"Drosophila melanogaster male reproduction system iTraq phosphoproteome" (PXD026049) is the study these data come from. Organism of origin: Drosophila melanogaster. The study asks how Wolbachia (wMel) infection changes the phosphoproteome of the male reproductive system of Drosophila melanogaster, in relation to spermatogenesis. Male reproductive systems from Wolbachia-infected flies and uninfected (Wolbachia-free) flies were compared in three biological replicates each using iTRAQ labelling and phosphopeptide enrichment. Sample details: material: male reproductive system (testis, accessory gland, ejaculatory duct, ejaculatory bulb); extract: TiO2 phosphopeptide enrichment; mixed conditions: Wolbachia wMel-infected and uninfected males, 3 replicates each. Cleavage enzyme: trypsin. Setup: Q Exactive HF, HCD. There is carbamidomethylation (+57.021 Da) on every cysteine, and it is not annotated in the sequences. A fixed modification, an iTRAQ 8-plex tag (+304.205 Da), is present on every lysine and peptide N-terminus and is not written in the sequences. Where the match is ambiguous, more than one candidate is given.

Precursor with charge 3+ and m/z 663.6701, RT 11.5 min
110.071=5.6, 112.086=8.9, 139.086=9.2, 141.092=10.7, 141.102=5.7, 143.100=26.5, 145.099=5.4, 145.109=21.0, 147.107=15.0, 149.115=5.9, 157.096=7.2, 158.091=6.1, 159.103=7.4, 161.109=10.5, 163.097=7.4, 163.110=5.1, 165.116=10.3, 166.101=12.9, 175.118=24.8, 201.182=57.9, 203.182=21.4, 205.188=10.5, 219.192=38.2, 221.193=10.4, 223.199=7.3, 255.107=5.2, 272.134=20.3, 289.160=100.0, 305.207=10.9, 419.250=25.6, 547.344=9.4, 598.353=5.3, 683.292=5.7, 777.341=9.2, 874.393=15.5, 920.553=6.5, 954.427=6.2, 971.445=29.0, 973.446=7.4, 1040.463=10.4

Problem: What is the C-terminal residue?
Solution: R, arginine.

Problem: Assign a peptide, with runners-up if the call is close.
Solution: NKS(+79.97)PPGSQTDNR
Certainty: firm

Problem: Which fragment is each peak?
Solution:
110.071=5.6 ?, 112.086=8.9 imm. R-NH3, 139.086=9.2 ?, 141.092=10.7 ?, 141.102=5.7 ?, 143.100=26.5 ?, 145.099=5.4 ?, 145.109=21.0 ?, 147.107=15.0 ?, 149.115=5.9 ?, 157.096=7.2 ?, 158.091=6.1 y1-NH3, 159.103=7.4 ?, 161.109=10.5 ?, 163.097=7.4 ?, 163.110=5.1 ?, 165.116=10.3 ?, 166.101=12.9 ?, 175.118=24.8 y1, 201.182=57.9 ?, 203.182=21.4 ?, 205.188=10.5 ?, 219.192=38.2 ?, 221.193=10.4 ?, 223.199=7.3 ?, 255.107=5.2 ?, 272.134=20.3 y2-NH3, 289.160=100.0 y2, 305.207=10.9 cleaved tag, 419.250=25.6 b1, 547.344=9.4 ?, 598.353=5.3 ?, 683.292=5.7 ?, 777.341=9.2 y7, 874.393=15.5 y8, 920.553=6.5 ?, 954.427=6.2 y9-NH3, 971.445=29.0 y9, 973.446=7.4 ?, 1040.463=10.4 y10-H3PO4

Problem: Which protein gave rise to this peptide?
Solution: Zinc finger protein swm (swm, Q9VIV2), residues 278 to 289.

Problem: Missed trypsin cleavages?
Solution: 1 (after K2).